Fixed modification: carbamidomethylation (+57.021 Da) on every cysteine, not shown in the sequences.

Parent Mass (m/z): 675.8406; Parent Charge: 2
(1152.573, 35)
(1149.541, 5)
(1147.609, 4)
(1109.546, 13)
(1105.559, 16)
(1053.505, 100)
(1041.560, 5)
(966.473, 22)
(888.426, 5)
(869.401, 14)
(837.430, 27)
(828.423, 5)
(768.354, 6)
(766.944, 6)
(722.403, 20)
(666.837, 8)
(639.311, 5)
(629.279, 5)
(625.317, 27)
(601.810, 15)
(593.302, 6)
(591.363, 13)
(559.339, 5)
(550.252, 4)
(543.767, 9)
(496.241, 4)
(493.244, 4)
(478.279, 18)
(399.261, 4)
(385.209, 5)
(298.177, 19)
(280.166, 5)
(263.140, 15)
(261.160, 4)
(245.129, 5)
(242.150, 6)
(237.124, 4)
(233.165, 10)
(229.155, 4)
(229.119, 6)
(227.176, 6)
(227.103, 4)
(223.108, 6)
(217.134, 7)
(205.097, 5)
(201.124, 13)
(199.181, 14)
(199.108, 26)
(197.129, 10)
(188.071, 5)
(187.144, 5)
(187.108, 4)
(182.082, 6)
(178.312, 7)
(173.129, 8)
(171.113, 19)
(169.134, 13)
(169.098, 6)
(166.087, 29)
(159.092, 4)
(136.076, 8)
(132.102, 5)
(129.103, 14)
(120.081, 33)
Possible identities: {"TPVSEDMLGRVF": 0.99}
Molecular formula: C59H95N15O19S
Matched intensity: 62%
Bond coverage: 10 of 11
Fragment annotation:
ion	m/z
y1	166.087
y4	478.279
y5	591.363
y6	722.403
y7	837.430
y8	966.473
y9	1053.505
y10	1152.573
y11++	625.317
b2	199.108
b3	298.177
b4	385.209
b6	629.279
b10++	543.767
b11++	593.302
b3-H2O	280.166
b5-H2O	496.241
a2	171.113
precursor-H2O++	666.837
internal-VS-H2O	169.098
internal-PV-CO	169.134
internal-VS	187.108
internal-PV	197.129
immonium F	120.081

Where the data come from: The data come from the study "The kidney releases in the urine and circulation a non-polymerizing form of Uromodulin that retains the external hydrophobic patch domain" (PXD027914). The material is from Homo sapiens. Recorded for this sample: method: Orbitrap Fusion Lumos, chymotrypsin digest, EThcD. Enzyme used for proteolysis: chymotrypsin. The fragmentation method was HCD.